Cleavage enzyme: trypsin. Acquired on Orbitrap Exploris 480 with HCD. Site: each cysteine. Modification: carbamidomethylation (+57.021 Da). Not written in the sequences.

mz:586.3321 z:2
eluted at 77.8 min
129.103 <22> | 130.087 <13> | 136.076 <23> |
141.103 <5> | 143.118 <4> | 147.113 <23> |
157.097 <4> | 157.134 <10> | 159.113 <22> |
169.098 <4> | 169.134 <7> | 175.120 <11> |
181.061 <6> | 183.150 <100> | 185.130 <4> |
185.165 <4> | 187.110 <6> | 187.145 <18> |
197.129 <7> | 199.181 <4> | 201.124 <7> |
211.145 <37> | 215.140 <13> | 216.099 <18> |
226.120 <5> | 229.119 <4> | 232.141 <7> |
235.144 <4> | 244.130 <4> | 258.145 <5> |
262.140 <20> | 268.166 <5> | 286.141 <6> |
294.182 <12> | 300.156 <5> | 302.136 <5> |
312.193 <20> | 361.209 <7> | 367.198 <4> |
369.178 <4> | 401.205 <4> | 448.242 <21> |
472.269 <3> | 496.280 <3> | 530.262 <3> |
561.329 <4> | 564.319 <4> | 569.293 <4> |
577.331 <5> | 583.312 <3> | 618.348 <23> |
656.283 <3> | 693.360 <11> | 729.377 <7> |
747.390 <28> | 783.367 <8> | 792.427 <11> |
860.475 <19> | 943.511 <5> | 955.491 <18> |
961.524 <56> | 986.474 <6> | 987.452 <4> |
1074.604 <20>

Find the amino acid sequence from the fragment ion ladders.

Precursor (2+) at m/z 586.3321: neutral mass 1170.650 Da.

y series | from C-terminus | start H2O + H+ (19.018):
y1 147.113: +128.095 = K
y2 262.140: +115.027 = D
y3 361.209: +99.069 = V
y4 448.242: +87.033 = S
y5 561.329: +113.087 = L/I
y6 618.348: +57.019 = G
y7 747.390: +129.042 = E
y8 860.475: +113.085 = L/I
y9 961.524: +101.049 = T
y10 1074.604: +113.080 = L/I
End of the y ladder to MH+: 97.05 = P

b ladder (N-terminus first), start = proton (1.007):
b2 211.145: +210.138 = a gap consistent with L/I + P
b3 312.193: +101.048 = T

The matching sequence is PLTIEGLSVDK, which has a calculated mass of 1170.650 Da. Telling L from I takes more than these masses.

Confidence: 99%
Matched peaks:
- 183.150: a2
- 961.524: y9
- 211.145: b2
- 747.390: y7
- 618.348: y6
- 147.113: y1
- 159.113: int. SV-CO
- 129.103: y1-H2O
- 448.242: y4
- 262.140: y2
- 312.193: b3
- 1074.604: y10
- 860.475: y8
- 187.145: int. LT-CO
- 215.140: int. LT
- 130.087: y1-NH3
- 294.182: b3-H2O
- 197.129: int. LT-H2O
- 729.377: y7-H2O
- 361.209: y3
- 201.124: int. LS
- 187.110: int. SV
- 300.156: int. IEG
- 258.145: int. GLS
- 577.331: precursor-H2O++
- 943.511: y9-H2O
- 302.136: int. SVD
- 561.329: y5
- 401.205: int. TIEG
- 169.098: int. SV-H2O
- 244.130: y2-H2O